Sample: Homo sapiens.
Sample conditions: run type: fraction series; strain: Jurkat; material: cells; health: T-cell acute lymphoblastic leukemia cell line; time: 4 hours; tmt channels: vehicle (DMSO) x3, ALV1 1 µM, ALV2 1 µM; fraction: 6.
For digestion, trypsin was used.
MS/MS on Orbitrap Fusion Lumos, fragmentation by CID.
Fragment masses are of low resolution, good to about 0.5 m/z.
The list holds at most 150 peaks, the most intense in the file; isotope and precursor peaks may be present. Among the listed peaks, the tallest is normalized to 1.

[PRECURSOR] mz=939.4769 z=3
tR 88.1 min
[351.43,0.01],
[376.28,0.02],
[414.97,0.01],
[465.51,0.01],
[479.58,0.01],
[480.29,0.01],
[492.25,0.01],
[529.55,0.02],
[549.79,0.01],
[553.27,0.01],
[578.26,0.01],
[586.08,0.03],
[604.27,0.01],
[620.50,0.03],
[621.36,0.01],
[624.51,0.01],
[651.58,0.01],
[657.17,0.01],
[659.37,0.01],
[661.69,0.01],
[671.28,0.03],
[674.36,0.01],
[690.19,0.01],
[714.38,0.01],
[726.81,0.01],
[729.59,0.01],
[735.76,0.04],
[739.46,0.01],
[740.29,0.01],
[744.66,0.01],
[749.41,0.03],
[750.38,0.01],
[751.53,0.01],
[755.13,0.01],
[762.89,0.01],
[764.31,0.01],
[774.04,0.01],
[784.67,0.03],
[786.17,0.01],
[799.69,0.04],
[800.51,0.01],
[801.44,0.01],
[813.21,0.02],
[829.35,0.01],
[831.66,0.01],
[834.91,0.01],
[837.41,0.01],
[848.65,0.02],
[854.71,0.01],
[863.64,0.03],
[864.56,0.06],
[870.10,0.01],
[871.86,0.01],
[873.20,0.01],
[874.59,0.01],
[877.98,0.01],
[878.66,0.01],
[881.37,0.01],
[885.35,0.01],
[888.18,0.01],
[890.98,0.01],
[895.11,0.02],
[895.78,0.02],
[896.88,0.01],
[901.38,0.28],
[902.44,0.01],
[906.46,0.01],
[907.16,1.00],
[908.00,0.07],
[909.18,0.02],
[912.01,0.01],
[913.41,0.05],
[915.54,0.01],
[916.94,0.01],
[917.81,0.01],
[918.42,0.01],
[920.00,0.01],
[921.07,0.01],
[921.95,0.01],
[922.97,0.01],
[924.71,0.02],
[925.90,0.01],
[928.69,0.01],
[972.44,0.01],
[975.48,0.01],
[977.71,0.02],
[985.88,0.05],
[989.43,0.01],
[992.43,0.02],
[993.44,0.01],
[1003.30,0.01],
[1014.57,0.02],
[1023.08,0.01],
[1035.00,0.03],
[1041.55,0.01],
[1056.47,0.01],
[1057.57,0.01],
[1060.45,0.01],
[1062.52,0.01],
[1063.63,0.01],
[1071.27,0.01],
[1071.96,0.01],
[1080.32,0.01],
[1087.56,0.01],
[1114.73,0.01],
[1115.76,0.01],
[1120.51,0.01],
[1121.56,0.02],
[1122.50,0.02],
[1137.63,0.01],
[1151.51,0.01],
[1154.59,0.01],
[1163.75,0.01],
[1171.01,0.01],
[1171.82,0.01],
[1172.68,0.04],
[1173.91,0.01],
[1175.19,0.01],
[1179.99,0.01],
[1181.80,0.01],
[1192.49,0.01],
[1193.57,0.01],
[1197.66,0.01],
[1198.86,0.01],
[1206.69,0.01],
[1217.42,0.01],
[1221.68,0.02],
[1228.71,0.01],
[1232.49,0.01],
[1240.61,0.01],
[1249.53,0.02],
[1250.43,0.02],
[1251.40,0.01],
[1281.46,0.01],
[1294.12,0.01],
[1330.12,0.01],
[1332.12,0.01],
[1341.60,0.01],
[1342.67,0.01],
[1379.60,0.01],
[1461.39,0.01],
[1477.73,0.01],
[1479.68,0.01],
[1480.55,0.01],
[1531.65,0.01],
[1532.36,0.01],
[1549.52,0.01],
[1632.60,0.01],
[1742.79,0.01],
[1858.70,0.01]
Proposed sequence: [TMT6plex]-K[TMT6plex]LEEVLS[Phospho]TEGAEENGNSDK[TMT6plex]
Match probability: 90%
Next best: [TMT6plex]-K[TMT6plex]LEEVLST[Phospho]EGAEENGNSDK[TMT6plex] - 10%
PTMs: a TMT 6/10/11-plex tag on the N-terminus, a TMT 6/10/11-plex tag on K1, phosphorylation on S7 and a TMT 6/10/11-plex tag on K19; Monoisotopic mass: 2815.4097 Da; Mass error: -0.3 ppm; Intensity explained: 52%; Cleavages seen: 8 of 18; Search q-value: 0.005; From protein: Protein phosphatase 1G (PPM1G, O15355); Taxon: Homo sapiens; Neutral mass: 2815.409 Da
Matched peaks (first sequence): 376.28 -> y1, 749.41 -> y5, 863.64 -> y6, 529.55 -> b5 2+, 586.08 -> b6 2+, 784.67 -> b9 2+, 813.21 -> b10 2+, 913.41 -> b12 2+, 977.71 -> b13 2+, 1035.00 -> b14 2+, 620.50 -> b7-H3PO4 2+, 671.28 -> b8-H3PO4 2+, 735.76 -> b9-H3PO4 2+, 799.69 -> b11-H3PO4 2+, 907.16 -> precursor-H3PO4 3+, 750.38 -> y5 13C